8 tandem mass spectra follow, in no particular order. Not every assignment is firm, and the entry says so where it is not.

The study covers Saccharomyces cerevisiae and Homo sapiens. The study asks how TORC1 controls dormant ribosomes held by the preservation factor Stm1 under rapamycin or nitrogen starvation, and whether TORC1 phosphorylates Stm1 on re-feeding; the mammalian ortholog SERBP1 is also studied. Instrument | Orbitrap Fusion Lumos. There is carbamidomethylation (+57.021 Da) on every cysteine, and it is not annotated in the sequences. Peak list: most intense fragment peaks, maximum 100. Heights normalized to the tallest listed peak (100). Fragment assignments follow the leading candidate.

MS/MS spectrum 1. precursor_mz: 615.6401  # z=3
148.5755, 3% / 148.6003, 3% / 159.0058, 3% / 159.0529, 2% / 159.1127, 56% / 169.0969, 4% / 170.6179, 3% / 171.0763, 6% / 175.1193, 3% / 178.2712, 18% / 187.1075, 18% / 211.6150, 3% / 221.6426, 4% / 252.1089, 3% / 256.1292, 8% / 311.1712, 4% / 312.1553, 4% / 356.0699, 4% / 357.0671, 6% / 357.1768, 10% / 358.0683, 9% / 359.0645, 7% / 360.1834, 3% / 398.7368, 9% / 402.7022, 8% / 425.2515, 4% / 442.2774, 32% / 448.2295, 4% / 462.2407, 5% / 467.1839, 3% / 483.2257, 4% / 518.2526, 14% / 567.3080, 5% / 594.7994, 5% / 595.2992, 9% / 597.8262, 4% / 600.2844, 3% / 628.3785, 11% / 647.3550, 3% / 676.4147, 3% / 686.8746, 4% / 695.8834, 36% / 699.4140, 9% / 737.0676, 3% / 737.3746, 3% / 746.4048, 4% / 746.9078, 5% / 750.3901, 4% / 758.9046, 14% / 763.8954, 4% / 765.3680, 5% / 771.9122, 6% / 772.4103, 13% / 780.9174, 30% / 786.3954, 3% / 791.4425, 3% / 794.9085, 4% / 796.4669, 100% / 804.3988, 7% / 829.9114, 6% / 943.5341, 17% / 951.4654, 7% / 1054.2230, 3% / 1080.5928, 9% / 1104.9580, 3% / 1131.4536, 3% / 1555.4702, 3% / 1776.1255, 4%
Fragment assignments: 159.1127 a2, 169.0969 b2-H2O, 175.1193 y1, 187.1075 b2, 221.6426 y4²⁺, 252.1089 internal-NH, 256.1292 b3-H2O, 311.1712 internal-PVN, 357.1768 b4-H3PO4, 398.7368 y8²⁺, 402.7022 b8-H3PO4²⁺, 425.2515 y4-NH3, 442.2774 y4, 448.2295 internal-PVNH, 595.2992 internal-PVNHF, 597.8262 y11²⁺, 628.3785 y6, 647.3550 y12²⁺, 686.8746 y13-H2O²⁺, 695.8834 y13²⁺, 699.4140 y7, 780.9174 y15-H3PO4²⁺, 786.3954 y14²⁺, 796.4669 y8, 804.3988 b8-H3PO4, 829.9114 y15²⁺, 943.5341 y9, 951.4654 b9-H3PO4, 1080.5928 y10
Sequence: SVST(ph)PVNHFPASVPGLR (confidence 0.50); or SVS(ph)TPVNHFPASVPGLR (confidence 0.50)
These differ only in where the modification sits.

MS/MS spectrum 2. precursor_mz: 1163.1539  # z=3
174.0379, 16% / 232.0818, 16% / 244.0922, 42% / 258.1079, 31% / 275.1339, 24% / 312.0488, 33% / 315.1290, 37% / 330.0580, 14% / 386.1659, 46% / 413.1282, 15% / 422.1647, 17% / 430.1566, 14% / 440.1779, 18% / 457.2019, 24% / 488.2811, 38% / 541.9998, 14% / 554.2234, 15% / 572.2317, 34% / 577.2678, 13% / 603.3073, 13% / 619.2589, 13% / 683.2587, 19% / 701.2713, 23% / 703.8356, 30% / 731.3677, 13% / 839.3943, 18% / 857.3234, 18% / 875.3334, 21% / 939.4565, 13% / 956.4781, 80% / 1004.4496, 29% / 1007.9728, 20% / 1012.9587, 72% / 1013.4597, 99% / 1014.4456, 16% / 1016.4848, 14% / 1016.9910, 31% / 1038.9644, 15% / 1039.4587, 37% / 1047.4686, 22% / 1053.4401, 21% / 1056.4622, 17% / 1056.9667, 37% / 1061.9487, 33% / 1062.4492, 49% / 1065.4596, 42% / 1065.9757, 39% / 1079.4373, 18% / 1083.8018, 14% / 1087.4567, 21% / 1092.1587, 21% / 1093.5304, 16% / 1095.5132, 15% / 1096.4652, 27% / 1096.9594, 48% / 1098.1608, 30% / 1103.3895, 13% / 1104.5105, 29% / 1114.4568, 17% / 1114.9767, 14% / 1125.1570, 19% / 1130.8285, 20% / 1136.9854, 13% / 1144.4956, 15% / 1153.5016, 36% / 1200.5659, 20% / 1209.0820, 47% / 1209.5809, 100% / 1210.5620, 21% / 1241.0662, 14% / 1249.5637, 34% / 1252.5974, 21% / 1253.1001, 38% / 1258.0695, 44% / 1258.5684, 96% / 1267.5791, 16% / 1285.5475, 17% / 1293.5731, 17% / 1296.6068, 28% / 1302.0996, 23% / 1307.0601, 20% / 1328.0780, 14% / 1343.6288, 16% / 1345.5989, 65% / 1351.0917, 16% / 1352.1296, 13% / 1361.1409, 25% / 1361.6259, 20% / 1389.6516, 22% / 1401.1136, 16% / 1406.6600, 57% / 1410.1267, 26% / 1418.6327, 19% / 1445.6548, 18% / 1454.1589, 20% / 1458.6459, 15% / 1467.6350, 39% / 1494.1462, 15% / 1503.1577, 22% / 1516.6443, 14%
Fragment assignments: 244.0922 internal-DQ, 258.1079 b3, 315.1290 internal-ADQ, 386.1659 b4, 430.1566 internal-DQAD, 440.1779 b5-NH3, 457.2019 b5, 488.2811 y4, 554.2234 b6-H2O, 572.2317 b6, 603.3073 y5, 683.2587 b7-H2O, 701.2713 b7, 703.8356 y12²⁺, 731.3677 y6, 857.3234 b9-H2O, 875.3334 b9, 939.4565 y8-NH3, 956.4781 y8, 1012.9587 y18-H3PO4²⁺, 1013.4597 y18-H3PO4²⁺+i, 1053.4401 y18-NH3²⁺, 1061.9487 y18²⁺, 1062.4492 y18²⁺+i, 1093.5304 y9, 1096.4652 y19-H3PO4²⁺, 1096.9594 y19-H3PO4²⁺+i, 1258.0695 y22-H3PO4²⁺, 1258.5684 y22-H3PO4²⁺+i, 1267.5791 b13-H3PO4, 1307.0601 y22²⁺, 1389.6516 y12-NH3, 1406.6600 y12
Sequence: AADQADESSPLLS(ph)PSNS(ph)NHPSEHPQQDLNNK (confidence 0.50); or AADQADESSPLLS(ph)PS(ph)NSNHPSEHPQQDLNNK (confidence 0.45)
These differ only in where the modification sits.

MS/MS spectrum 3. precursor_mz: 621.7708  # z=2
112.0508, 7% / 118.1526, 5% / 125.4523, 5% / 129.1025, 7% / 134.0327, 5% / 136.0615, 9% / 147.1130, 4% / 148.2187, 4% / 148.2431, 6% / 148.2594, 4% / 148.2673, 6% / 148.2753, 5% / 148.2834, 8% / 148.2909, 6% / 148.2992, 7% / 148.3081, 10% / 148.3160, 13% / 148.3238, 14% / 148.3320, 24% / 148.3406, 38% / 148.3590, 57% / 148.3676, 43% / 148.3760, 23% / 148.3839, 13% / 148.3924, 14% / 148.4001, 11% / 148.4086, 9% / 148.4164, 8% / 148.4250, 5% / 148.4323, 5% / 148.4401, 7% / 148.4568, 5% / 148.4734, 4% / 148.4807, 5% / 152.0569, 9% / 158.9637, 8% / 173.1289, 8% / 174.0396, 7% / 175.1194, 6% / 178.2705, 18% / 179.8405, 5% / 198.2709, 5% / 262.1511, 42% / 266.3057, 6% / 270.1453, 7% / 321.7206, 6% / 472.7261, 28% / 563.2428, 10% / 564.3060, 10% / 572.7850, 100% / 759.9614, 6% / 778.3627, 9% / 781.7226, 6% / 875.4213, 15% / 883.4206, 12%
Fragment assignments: 173.1289 a2, 175.1194 y1, 262.1511 y2, 270.1453 b3-H3PO4, 472.7261 y9-H3PO4²⁺, 563.2428 y5, 572.7850 p-H3PO4²⁺, 778.3627 y7, 875.4213 y8, 883.4206 b9-H3PO4
Sequence: TVS(ph)PSKGEDSR (confidence 0.95)

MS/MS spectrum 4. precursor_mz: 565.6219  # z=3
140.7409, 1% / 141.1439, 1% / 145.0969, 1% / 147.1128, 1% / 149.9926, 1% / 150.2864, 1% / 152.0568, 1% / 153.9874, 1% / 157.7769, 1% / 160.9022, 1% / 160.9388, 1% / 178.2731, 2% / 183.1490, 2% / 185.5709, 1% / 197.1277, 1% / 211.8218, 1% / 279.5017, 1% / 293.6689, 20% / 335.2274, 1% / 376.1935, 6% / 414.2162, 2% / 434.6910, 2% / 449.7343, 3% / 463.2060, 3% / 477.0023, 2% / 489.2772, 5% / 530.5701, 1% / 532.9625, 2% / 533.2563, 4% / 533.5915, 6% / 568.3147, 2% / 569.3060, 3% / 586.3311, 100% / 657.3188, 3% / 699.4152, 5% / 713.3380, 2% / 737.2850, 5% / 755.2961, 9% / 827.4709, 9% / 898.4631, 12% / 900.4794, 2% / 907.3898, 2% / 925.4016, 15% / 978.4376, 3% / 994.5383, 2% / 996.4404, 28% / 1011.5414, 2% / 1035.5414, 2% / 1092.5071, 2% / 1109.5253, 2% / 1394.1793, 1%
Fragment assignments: none made
Sequence: unidentified

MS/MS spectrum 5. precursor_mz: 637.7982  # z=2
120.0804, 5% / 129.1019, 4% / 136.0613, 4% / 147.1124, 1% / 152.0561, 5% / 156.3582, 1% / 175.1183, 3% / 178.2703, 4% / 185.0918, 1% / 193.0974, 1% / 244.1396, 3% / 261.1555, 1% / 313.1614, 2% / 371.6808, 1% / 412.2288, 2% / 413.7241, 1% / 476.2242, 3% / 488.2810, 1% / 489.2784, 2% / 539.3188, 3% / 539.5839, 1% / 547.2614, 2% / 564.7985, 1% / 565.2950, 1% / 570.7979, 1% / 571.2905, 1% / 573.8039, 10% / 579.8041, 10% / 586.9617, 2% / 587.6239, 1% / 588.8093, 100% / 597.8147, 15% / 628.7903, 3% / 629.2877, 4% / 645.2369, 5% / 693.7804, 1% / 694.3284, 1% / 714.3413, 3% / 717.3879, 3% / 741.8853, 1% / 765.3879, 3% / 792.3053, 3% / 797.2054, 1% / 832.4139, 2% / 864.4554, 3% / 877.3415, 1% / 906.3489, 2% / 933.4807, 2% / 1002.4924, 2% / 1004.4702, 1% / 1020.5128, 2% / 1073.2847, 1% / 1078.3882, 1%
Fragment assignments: 120.0804 imm. F, 175.1183 y1, 244.1396 b2, 313.1614 b3-H3PO4, 412.2288 b4-H3PO4, 489.2784 y4, 588.8093 p-H3PO4²⁺, 628.7903 p-H2O²⁺, 629.2877 p-NH3²⁺, 765.3879 y6, 864.4554 y7, 933.4807 y8-H3PO4, 1002.4924 b9-H3PO4, 1020.5128 y9-H3PO4
Sequence: RSS(ph)VFENISR (confidence 0.90); or RS(ph)SVFENISR (confidence 0.05)
These differ only in where the modification sits.

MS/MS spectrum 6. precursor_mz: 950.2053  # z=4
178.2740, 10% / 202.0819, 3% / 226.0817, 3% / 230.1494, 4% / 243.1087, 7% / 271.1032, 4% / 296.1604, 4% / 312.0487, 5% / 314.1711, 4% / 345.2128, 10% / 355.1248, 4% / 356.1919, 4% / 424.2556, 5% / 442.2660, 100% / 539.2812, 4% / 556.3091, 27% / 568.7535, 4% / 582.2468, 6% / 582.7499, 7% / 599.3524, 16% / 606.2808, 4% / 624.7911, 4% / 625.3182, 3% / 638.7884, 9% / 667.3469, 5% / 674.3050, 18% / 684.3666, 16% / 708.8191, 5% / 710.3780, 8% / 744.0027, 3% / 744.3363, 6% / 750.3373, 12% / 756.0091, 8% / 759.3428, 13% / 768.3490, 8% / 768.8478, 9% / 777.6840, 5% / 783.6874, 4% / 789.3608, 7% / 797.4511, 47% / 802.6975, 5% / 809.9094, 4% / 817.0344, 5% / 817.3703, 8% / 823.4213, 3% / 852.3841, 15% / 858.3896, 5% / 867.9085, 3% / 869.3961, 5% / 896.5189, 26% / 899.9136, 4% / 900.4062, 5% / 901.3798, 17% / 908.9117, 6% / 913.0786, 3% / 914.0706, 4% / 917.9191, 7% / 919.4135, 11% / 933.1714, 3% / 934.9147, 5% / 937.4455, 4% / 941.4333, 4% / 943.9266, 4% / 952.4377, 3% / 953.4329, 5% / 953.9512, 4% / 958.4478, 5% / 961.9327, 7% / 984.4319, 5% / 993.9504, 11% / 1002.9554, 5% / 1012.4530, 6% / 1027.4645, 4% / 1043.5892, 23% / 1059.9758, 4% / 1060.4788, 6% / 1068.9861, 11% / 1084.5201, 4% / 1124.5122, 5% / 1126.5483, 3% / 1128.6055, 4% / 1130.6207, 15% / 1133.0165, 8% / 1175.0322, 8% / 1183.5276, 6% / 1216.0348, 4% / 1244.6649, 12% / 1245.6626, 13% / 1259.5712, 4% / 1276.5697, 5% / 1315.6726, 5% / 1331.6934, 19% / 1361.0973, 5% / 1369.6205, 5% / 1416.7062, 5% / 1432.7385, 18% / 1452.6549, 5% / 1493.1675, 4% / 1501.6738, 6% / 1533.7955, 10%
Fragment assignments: 202.0819 internal-SN, 230.1494 b2, 243.1087 internal-NQ, 296.1604 internal-PPT, 345.2128 y3, 356.1919 internal-LQN, 424.2556 y4-H2O, 442.2660 y4, 539.2812 y5-NH3, 556.3091 y5, 582.2468 b10²⁺, 582.7499 b10²⁺+i, 625.3182 b12-H3PO4²⁺, 638.7884 b11²⁺, 667.3469 y6-NH3, 674.3050 b12²⁺, 684.3666 y6, 708.8191 b13-H2O²⁺, 759.3428 b14-H2O²⁺, 768.3490 b14²⁺, 768.8478 b14²⁺+i, 789.3608 b22³⁺, 797.4511 y7, 858.3896 b16-H2O²⁺, 896.5189 y8, 908.9117 b17-H2O²⁺, 917.9191 b17²⁺, 952.4377 b18-H2O²⁺, 1002.9554 b19-H2O²⁺, 1043.5892 y9, 1059.9758 b20-H2O²⁺, 1060.4788 b20-NH3²⁺, 1068.9861 b20²⁺, 1130.6207 y10, 1133.0165 b21²⁺, 1175.0322 b22-NH3²⁺, 1183.5276 b22²⁺, 1244.6649 y11, 1245.6626 y11+i, 1276.5697 b11, 1331.6934 y12, 1432.7385 y13, 1533.7955 y14
Sequence: KTSNS(ph)NLNSHLASTPTTSTNQTTSNSFVLQNPPTK (confidence 0.40); or KTS(ph)NSNLNSHLASTPTTSTNQTTSNSFVLQNPPTK (confidence 0.25); or KTSNSNLNS(ph)HLASTPTTSTNQTTSNSFVLQNPPTK (confidence 0.20); or KT(ph)SNSNLNSHLASTPTTSTNQTTSNSFVLQNPPTK (confidence 0.10)
These differ only in where the modification sits.

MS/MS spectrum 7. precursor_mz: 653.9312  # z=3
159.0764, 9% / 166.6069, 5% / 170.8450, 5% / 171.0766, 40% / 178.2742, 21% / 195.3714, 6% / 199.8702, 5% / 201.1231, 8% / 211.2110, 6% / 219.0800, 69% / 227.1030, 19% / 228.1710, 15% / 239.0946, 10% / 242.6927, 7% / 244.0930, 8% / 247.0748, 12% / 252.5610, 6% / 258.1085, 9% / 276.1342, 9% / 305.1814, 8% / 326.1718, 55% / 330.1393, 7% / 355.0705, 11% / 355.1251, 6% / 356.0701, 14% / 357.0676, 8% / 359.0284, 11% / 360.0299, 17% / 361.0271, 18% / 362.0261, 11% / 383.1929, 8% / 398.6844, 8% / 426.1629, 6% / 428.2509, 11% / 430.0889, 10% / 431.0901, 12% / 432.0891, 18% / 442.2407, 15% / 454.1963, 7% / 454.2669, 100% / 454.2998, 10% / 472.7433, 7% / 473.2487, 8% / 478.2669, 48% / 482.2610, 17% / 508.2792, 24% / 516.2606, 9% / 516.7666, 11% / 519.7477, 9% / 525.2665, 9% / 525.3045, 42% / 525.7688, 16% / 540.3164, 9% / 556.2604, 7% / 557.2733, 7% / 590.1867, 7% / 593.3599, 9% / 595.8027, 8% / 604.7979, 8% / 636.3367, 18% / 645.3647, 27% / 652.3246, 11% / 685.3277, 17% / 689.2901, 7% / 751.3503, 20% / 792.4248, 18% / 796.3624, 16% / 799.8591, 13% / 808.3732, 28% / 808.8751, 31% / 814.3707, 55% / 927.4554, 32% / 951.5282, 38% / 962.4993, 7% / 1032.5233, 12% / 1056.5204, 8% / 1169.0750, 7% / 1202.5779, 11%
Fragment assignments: 219.0800 a2, 247.0748 b2, 305.1814 y3, 398.6844 y7-H2O²⁺, 442.2407 y4, 519.7477 y9-NH3²⁺, 557.2733 y5, 652.3246 y11²⁺, 685.3277 y6, 751.3503 y13-H3PO4²⁺, 796.3624 y7-H2O, 808.3732 y14-H3PO4²⁺, 808.8751 y14-H3PO4²⁺+i, 814.3707 y7, 927.4554 y8, 1202.5779 y10
Sequence: DMNS(ph)ETFQIEQDHASK (confidence 0.90); or DMNSET(ph)FQIEQDHASK (confidence 0.05)
These differ only in where the modification sits.

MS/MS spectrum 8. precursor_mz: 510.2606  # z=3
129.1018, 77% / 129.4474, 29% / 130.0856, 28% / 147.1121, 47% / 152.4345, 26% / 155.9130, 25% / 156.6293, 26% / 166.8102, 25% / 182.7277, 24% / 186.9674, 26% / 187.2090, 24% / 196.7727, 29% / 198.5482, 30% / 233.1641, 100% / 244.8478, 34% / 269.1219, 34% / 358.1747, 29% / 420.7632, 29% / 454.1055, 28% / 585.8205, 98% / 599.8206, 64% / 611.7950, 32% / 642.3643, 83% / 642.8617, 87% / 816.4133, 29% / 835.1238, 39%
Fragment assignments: none made
Sequence: unidentified